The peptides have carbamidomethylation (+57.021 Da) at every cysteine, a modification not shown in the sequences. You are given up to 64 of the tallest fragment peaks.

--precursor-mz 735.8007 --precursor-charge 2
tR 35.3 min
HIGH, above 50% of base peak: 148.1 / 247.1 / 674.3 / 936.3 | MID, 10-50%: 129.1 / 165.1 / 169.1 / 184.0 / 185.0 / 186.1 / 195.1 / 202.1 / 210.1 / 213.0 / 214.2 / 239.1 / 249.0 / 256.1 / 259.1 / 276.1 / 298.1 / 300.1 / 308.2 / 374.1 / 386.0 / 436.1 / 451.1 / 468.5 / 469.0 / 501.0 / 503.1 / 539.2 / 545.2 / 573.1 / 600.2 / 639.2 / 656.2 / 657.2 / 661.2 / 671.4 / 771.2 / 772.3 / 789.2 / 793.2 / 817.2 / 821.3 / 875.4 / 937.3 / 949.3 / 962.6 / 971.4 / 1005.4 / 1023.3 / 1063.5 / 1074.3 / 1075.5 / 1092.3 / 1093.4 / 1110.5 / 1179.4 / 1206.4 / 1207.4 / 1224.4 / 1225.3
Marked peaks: 148.1 = y1, 247.1 = y2, 259.1 = b2-NH3, 276.1 = b2, 436.1 = b3, 545.2 = a4, 573.1 = b4, 656.2 = b5-H2O, 657.2 = b5-NH3, 674.3 = b5, 821.3 = b6, 936.3 = b7, 937.3 = b7 isotope, 1005.4 = b8-H2O, 1023.3 = b8, 1110.5 = b9, 1206.4 = b10-H2O, 1224.4 = b10, 1225.3 = b10 isotope
Interpretation: FQCHTFDSSNVE
Assignment confidence: near certain, 99%
Modified residues: only the fixed ones
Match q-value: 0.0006
Cleavage: one end was not made by the enzyme

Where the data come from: Cleavage enzyme: trypsin. The fragmentation method was HCD. Fragment m/z values are accurate only to about 0.5.